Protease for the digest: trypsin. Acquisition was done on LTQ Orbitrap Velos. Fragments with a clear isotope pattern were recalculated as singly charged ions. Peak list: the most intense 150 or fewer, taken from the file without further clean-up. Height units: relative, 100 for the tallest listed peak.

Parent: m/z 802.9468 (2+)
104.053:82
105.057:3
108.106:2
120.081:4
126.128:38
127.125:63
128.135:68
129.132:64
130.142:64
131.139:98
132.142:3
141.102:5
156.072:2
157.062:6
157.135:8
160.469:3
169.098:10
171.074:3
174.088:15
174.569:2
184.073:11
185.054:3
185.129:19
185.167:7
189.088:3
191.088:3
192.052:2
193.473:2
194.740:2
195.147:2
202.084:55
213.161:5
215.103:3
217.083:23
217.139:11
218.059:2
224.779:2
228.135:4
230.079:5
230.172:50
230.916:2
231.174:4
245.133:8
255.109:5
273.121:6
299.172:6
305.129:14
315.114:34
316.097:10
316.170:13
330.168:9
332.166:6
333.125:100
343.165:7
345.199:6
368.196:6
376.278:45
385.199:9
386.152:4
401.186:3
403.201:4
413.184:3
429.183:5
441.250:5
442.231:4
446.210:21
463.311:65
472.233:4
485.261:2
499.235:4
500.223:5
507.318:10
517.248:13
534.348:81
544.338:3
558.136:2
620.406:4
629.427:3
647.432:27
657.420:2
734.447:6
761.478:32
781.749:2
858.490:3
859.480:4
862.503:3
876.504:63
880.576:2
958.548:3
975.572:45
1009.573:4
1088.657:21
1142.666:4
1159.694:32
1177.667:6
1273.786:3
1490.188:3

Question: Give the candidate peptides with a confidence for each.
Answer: NSMIALVDNLASK(+229.16)
Probability correct: 99%

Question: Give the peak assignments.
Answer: immonium M at 104.05; immonium M iso1 at 105.06; reporter ion at 126.13; reporter ion at 127.13; reporter ion at 128.14; reporter ion at 129.13; reporter ion at 130.14; reporter ion at 131.14; reporter ion iso1 at 132.14; internal IA-28 at 157.14; a(2) at 174.09; b(2)-18 at 184.07; internal IA at 185.13; internal LV-28 at 185.17; b(2) at 202.08; internal LV at 213.16; internal VD at 215.10; internal MI-28 at 217.14; internal NL at 228.14; internal DN at 230.08; tag ion at 230.17; tag ion iso1 at 231.17; internal MI at 245.13; internal NLA at 299.17; a(3) at 305.13; b(3)-18 at 315.11; b(3)-17 at 316.10; internal MIA at 316.17; internal SMI at 332.17; b(3) at 333.13; internal DNL at 343.17; y(1) at 376.28; internal SMIA at 403.20; b(4)-17 at 429.18; internal LVDN at 442.23; b(4) at 446.21; y(2) at 463.31; b(5)-18 at 499.24; b(5)-17 at 500.22; b(5) at 517.25; y(3) at 534.35; y(4)-18 at 629.43; y(4) at 647.43; y(5) at 761.48; y(6)-18 at 858.49; y(6)-17 at 859.48; y(6) at 876.50; y(7)-17 at 958.55; y(7) at 975.57; y(8) at 1088.66; y(9)-17 at 1142.67; y(9) at 1159.69

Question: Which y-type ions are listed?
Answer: y1, y2, y3, y4, y5, y6, y7, y8 and y9.

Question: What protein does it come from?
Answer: Unconventional myosin-Id (Myo1d, Q5SYD0), residues 570 to 582.